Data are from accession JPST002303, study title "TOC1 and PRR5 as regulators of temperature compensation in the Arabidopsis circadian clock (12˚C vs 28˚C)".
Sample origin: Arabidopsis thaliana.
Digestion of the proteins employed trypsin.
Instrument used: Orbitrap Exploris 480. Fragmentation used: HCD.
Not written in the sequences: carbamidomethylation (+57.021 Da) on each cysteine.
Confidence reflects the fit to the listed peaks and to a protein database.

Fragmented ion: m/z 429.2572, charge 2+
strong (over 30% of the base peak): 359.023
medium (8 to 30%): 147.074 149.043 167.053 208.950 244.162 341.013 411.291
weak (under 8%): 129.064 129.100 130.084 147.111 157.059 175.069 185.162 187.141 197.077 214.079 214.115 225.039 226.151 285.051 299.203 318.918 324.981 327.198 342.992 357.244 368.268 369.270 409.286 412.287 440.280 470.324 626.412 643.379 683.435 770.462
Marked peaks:
y1-H2O 129.100
y1-NH3 130.084
a2 147.074
y1 147.111
b2-H2O 157.059
b2 175.069
b3-H2O 214.079
y2-H2O 226.151
y2 244.162
y3 357.244
y4 470.324
y6 626.412
y7 683.435
y8 770.462
Leading candidate: SSGGVLLPK (90%)
Modified residues: none
Precursor mass error: -2.3 ppm
Backbone bonds with an ion: 7 of 8
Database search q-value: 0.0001
Precursor neutral mass: 856.500 Da
Residues the ladder does not order: G4-V5